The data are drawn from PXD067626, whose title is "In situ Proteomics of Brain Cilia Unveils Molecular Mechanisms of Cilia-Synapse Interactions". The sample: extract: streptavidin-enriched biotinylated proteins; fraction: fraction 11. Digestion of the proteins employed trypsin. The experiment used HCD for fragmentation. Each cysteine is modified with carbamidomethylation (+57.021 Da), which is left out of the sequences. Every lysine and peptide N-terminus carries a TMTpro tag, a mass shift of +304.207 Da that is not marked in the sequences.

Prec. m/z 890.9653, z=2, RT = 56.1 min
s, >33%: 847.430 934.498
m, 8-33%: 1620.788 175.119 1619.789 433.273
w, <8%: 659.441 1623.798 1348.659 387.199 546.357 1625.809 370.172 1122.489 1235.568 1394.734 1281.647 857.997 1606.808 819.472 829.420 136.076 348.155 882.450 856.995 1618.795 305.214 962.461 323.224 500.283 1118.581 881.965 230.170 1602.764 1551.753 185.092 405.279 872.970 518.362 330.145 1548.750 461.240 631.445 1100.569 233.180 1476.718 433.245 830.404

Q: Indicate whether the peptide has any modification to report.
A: Nope.

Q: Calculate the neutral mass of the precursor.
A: Multiplying (m/z − 1.00728) by 2 gives a neutral mass of 1779.916 Da.

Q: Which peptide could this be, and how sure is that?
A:
- QLICDPSYIPDR (prob. 0.99)

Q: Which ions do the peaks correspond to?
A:
175.119	y1
387.199	y3
500.283	y4
847.430	y7
962.461	y8
1122.489	y9
1235.568	y10
1348.659	y11
433.273	b1
546.357	b2
659.441	b3
819.472	b4
934.498	b5
1118.581	b7
1281.647	b8
1394.734	b9
1606.808	b11
370.172	y3-NH3
829.420	y7-H2O
830.404	y7-NH3
1100.569	b7-H2O
405.279	a1
518.362	a2
631.445	a3
881.965	parent-H2O²⁺
882.450	parent-NH3²⁺
185.092	int. PS
330.145	int. PSY-H2O
348.155	int. PSY
461.240	int. PSYI
136.076	Y immonium
305.214	cleaved tag

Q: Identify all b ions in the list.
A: b1, b2, b3, b4, b5, b7, b8, b9 and b11.

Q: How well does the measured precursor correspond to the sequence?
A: +0.6 ppm, based on a calculated m/z of 890.9648.